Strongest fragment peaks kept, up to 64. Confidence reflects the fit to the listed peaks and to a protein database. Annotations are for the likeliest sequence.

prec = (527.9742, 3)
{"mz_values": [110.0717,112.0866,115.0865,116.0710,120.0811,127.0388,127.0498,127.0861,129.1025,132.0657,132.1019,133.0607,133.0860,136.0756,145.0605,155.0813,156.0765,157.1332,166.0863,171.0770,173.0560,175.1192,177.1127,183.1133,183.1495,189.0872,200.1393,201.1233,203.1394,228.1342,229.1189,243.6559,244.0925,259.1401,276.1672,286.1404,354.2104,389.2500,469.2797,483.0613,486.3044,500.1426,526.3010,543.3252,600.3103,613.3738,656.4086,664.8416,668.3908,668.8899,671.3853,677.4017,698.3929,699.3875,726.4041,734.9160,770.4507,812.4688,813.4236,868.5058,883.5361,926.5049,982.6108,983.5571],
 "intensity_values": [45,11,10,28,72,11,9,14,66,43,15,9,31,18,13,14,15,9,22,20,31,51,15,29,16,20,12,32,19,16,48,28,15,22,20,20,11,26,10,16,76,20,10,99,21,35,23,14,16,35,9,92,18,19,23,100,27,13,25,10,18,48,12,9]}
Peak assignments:
112.0866,immonium R-17
127.0861,internal-GP-28
155.0813,internal-GP
175.1192,y1
200.1393,internal-LN-28
201.1233,a2
228.1342,internal-LN
229.1189,b2
243.6559,y4^2
244.0925,internal-DQ
259.1401,y2-17
276.1672,y2
389.2500,y3
469.2797,y4-17
486.3044,y4
526.3010,y5-17
543.3252,y5
600.3103,b5
613.3738,y11^2
656.4086,y6
668.3908,y12-18^2
668.8899,y12-17^2
677.4017,y12^2
726.4041,y13-17^2
734.9160,y13^2
770.4507,y7
812.4688,b7
883.5361,y8
926.5049,b8
982.6108,y9
Proposed peptide: IDQSRVLNLGPITR
Assignment confidence: firm, 99%
Share of listed intensity explained: 57% | Backbone bonds with an ion: 12 of 13 | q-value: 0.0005 | Source protein: Uromodulin (UMOD, P07911) | Protein positions: 593-606 | Measured neutral mass: 1580.901 Da

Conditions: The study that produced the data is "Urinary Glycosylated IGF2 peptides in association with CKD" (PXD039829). The specimen is from Homo sapiens. Conditions of this sample: material: urine; method: CE-MS/MS, Orbitrap Velos, positive mode, HCD. Peptides analyzed as is, no protease digest.